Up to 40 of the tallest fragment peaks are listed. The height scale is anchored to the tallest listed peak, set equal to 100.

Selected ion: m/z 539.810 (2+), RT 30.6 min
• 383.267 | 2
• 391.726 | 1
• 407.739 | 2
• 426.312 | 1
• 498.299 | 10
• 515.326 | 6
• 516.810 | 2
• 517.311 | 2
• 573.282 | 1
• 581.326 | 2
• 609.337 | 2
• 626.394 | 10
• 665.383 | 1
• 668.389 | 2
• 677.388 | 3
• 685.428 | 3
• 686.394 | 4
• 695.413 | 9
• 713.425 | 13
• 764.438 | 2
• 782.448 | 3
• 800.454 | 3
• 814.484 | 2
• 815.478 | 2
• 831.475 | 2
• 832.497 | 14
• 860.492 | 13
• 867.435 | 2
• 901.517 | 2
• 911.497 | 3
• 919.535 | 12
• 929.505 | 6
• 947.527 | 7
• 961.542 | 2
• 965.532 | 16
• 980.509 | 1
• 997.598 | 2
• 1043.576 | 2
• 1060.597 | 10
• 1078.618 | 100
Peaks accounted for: precursor at 1078.618 | a7 at 832.497 | b7 at 860.492 | b6 at 713.425 | a8 at 919.535 | b4 at 498.299 | b5 at 626.394 | b6-18 at 695.413 | b8 at 947.527 | b8-18 at 929.505 | a6 at 685.428 | y5 at 581.326
Proposed sequence: RLIDKSFSI
ID confidence: almost certain
Other contenders: none
Bonds covered: 5 of 8
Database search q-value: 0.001
Protein: Extracellular matrix organizing protein FRAS1 (FRAS1, Q86XX4)
Protein positions: 2183-2191
Taxon: Homo sapiens
Order not shown by the fragments: R1-D4

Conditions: Derived from Homo sapiens. Conditions of this sample: material: pleural effusion cells; clinical group: epithelioid malignant pleural mesothelioma; extract: HLA class I peptides (W6/32 immunoprecipitation). There was no protease digestion in this experiment. The mass spectrometer used for acquisition was Bruker Daltonics timsTOF series.